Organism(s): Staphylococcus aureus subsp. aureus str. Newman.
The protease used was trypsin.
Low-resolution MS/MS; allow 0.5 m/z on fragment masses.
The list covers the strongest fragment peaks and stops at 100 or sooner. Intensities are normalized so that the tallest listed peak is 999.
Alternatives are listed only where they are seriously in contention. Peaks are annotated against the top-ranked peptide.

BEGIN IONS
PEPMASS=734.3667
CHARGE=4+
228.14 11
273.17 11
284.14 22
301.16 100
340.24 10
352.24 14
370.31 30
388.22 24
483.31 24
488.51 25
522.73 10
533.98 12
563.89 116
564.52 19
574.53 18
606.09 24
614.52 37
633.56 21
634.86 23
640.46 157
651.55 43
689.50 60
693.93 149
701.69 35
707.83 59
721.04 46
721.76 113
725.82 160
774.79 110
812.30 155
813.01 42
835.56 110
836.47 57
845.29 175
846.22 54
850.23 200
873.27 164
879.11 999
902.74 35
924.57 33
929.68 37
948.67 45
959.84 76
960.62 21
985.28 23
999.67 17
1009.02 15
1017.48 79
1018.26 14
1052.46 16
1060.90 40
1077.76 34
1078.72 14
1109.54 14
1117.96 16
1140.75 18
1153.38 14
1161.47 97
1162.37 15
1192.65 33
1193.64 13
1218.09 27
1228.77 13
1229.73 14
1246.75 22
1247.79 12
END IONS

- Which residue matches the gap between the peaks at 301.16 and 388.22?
  A residue mass of 87.03, that of serine (S), matches the observed gap of 87.06.

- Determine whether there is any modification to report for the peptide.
  None.

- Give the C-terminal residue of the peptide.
  Lysine, K.

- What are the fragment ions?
  835.56 -> y7, 948.67 -> y8, 1077.76 -> y9, 488.51 -> y12^3, 845.29 -> y14^2, 563.89 -> y14^3, 959.84 -> y16^2, 640.46 -> y16^3, 1161.47 -> y20^2, 774.79 -> y20^3, 812.30 -> y21^3, 850.23 -> y22^3, 879.11 -> y23^3, 301.16 -> b2, 388.22 -> b3, 614.52 -> b5, 1017.48 -> b9, 1246.75 -> b11, 929.68 -> b16^2, 370.31 -> b3-H2O, 483.31 -> b4-H2O, 873.27 -> y23-H2O^3 or y23-NH3^3, 836.47 -> y7 13C, 1078.72 -> y9 13C, 1247.79 -> b11 13C

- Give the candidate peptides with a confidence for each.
  YHSIISNSDNDPEKEKEIFNNLLSK
Confidence: 99%

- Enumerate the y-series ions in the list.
  y7, y8, y9, y12, y14, y16, y20, y21, y22 and y23.

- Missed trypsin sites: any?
  missed=2; after K14 and K16.

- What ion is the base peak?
  m/z 879.11 is labelled y23^3, which refers to the last 23 residues (SIISNSDNDPEKEKEIFNNLLSK), charge 3+.